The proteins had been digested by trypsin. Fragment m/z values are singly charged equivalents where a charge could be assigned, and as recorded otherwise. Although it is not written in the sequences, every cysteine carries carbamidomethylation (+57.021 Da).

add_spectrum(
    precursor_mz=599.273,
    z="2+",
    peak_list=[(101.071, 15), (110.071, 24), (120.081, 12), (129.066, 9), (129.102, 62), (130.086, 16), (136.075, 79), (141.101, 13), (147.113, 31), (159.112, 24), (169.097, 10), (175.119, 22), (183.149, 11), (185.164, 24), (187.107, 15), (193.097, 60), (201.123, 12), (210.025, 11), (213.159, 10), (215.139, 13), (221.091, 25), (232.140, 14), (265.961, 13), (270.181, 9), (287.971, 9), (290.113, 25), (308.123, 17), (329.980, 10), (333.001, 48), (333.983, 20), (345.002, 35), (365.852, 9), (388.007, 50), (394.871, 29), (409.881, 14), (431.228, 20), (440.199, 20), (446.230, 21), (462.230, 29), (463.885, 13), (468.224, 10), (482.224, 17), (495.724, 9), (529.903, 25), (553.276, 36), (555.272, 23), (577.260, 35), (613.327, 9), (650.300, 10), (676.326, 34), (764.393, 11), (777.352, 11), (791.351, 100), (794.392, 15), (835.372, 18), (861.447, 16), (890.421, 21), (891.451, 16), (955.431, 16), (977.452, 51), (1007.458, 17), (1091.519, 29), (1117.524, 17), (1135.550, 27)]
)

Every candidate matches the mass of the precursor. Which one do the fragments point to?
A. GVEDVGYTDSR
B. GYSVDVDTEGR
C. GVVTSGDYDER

Answer: B

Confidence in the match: 0.99
Assignments:
791.351: y7
136.075: immonium Y
193.097: a2
977.452: y9
577.260: y5
676.326: y6
462.230: y4
221.091: b2
290.113: b3-18
175.119: y1
890.421: y8
308.123: b3
232.140: y2